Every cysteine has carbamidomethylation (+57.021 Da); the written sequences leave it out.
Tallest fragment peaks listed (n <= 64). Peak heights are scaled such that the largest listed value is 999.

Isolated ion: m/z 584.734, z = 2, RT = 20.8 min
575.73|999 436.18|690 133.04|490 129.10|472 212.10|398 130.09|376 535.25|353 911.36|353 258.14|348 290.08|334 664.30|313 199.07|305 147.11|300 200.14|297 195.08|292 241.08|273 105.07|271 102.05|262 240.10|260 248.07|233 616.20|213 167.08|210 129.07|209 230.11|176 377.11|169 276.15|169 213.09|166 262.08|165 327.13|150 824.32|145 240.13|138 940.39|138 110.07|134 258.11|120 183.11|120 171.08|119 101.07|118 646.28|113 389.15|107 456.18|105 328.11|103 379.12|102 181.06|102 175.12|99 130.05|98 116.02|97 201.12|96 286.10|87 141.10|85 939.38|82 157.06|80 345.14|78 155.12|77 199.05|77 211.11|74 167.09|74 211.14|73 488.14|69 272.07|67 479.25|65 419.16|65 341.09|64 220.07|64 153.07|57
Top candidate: QESCEVCEK (0.99)
Calculated mass: 1167.4536 Da
Share of listed intensity explained: 66%
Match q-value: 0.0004
Source protein: Mesencephalic astrocyte-derived neurotrophic factor homolog (bma-manf-1, A0A0H5SHT3)
Location: 42-50
Neutral mass: 1167.453 Da
Ions assigned:
575.73|999[precursor-H2O²⁺] 436.18|690[y3] 133.04|490[immonium C(cam)] 129.10|472[y1-H2O] 212.10|398[n/a] 130.09|376[y1-NH3] 535.25|353[y4] 911.36|353[y7] 258.14|348[y2-H2O] 290.08|334[internal-CE] 664.30|313[y5] 199.07|305[n/a] 147.11|300[y1] 200.14|297[n/a] 195.08|292[n/a] 241.08|273[b2-NH3] 105.07|271[n/a] 102.05|262[immonium E] 240.10|260[b2-H2O] 248.07|233[internal-SC] 616.20|213[b5-H2O] 167.08|210[n/a] 129.07|209[n/a] 230.11|176[a2] 377.11|169[internal-ESC] 276.15|169[y2] 213.09|166[n/a] 262.08|165[internal-CE-CO] 327.13|150[b3-H2O] 824.32|145[y6] 240.13|138[n/a] 940.39|138[n/a] 110.07|134[n/a] 258.11|120[b2] 183.11|120[n/a] 171.08|119[n/a] 101.07|118[a1] 646.28|113[y5-H2O] 389.15|107[internal-CEV] 456.18|105[y7²⁺] 328.11|103[b3-NH3] 379.12|102[n/a] 181.06|102[n/a] 175.12|99[n/a] 130.05|98[n/a] 116.02|97[n/a] 201.12|96[n/a] 286.10|87[n/a] 141.10|85[n/a] 939.38|82[n/a] 157.06|80[n/a] 345.14|78[b3] 155.12|77[n/a] 199.05|77[n/a] 211.11|74[n/a] 167.09|74[n/a] 211.14|73[n/a] 488.14|69[b4-NH3] 272.07|67[internal-CE-H2O] 479.25|65[n/a] 419.16|65[y3-NH3] 341.09|64[n/a] 220.07|64[internal-SC-CO] 153.07|57[n/a]

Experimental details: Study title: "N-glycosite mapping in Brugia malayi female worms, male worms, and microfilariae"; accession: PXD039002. The analysed material came from Brugia malayi. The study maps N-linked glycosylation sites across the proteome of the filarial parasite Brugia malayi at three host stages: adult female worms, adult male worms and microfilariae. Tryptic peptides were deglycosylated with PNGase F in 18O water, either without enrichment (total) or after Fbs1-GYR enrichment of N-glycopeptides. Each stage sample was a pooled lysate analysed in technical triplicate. Worm lysis in SDS/DTT, FASP trypsin digestion, optional Fbs1-GYR N-glycopeptide enrichment, PNGase F deglycosylation in 18O water; nanoLC C18 (Aurora 25 cm) 180 min gradient, Q Exactive, top-10 stepped-energy HCD, technical triplicates. Peptides were produced with trypsin as the protease. MS instrument: Q Exactive | fragmentation: HCD.